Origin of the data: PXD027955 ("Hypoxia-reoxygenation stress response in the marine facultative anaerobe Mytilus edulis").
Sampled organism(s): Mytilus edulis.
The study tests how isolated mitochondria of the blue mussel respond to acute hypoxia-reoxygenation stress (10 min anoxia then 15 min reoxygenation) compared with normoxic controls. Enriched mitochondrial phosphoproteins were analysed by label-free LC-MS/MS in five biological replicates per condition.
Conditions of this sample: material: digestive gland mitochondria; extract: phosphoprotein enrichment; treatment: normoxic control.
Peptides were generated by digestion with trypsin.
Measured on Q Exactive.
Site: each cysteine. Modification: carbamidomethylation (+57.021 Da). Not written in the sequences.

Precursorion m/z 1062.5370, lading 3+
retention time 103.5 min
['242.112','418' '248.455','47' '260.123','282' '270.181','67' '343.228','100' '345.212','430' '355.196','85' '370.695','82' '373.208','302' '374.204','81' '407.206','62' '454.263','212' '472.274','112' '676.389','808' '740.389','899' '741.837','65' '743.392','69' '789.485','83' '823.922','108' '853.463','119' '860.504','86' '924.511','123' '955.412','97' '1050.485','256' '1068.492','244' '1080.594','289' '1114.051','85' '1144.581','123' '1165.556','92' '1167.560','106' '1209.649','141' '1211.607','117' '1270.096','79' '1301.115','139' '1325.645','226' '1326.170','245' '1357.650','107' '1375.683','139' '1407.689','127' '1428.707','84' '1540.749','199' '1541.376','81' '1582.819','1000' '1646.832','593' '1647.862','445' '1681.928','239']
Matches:
- TTGIVLDSGDGVSHTVPIYEGYALPHAIM(+15.99)R: 0.90
Modifications: oxidation on M29; Formula: C141H221N37O45S; Precursor error: +0.9 ppm; Explained intensity: 56%; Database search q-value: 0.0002; Neutral mass: 3184.589 Da; Residues whose order the peaks leave open: T1-G3, D7-D10, G11-V16, P17-E20, G21-Y22, P25-R30
Assigned peaks: 740.389 y6, 370.695 y6(2+), 853.463 y7, 924.511 y8, 1144.581 y10, 1646.832 y14, 823.922 y14(2+), 1114.051 y20(2+), 1301.115 y24(2+), 1357.650 y25(2+), 260.123 b3, 373.208 b4, 472.274 b5, 676.389 y6-64, 860.504 y8-64, 1080.594 y10-64, 242.112 b3-18, 355.196 b4-18, 454.263 b5-18, 345.212 a4, 270.181 internal-GIV, 374.204 internal-PIY